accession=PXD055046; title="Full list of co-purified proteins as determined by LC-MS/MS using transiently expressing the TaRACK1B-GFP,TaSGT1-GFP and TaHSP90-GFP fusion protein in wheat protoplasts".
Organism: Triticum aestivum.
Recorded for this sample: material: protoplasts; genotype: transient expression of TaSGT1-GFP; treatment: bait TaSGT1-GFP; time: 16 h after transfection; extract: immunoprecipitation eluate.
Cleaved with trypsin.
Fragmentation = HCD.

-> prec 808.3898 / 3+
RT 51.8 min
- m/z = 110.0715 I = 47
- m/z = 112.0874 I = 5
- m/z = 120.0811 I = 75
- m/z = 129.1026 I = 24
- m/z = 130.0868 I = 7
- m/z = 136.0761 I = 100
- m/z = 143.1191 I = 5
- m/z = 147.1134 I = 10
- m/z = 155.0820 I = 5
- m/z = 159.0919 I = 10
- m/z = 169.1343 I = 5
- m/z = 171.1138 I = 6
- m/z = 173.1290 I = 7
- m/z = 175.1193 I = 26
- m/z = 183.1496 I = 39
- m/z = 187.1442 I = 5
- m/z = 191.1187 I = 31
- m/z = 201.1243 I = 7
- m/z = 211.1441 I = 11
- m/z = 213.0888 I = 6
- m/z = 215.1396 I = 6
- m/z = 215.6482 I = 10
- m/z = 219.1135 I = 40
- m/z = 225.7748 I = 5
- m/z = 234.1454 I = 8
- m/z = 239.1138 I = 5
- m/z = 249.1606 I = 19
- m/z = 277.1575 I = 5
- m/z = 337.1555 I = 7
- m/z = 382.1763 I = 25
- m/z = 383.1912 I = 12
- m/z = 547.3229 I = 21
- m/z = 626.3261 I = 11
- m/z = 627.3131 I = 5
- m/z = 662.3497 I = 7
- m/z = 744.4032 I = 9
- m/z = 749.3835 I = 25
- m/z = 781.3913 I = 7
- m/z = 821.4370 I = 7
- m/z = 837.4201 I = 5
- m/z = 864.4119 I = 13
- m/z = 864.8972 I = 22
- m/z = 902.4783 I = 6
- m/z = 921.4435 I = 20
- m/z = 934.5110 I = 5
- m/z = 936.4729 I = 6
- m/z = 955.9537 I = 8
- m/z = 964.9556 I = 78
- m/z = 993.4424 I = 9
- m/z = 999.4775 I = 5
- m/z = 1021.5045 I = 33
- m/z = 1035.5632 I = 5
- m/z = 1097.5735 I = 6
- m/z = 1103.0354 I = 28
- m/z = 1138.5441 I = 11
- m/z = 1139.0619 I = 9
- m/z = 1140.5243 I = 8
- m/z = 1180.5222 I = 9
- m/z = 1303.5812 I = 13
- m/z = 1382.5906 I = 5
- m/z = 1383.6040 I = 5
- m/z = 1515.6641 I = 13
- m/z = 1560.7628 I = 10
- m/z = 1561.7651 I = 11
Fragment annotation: 175.1193: y1 +R, 547.3229: y5, 662.3497: y6 +D, 749.3835: y7 +S, 864.4119: y8 +D, 993.4424: y9 +E, 1140.5243: y10 +F, 1303.5812: y11 +Y, 1515.6641: y13 +PD, 864.8972: y15++ +GR, 921.4435: y16++ +L, 964.9556: y17++ +S, 1021.5045: y18++ +I, 1103.0354: y19++ +Y, 1138.5441: y20++ +A, 219.1135: b2 +FA, 382.1763: b3 +Y, 955.9537: y17-H2O++, 191.1187: a2, 143.1191: int LG-CO, 171.1138: int LG, 173.1290: int IS-CO, 201.1243: int IS, 213.0888: int PD, 249.1606: int YI-CO, 277.1575: int YI, 112.0874: R-NH3 immonium, 120.0811: F immonium, 136.0761: Y immonium
Putative peptide: FAYISLGRPDYFEDSDTVATR - 0.99
PTMs: none | Theoretical neutral mass: 2422.1441 Da | Mass error: +1.4 ppm | Share of listed intensity explained: 66% | Cleavages seen: 15 of 20 | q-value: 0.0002 | Stretches of unproven order: G7-R8, P9-D10, T17-T20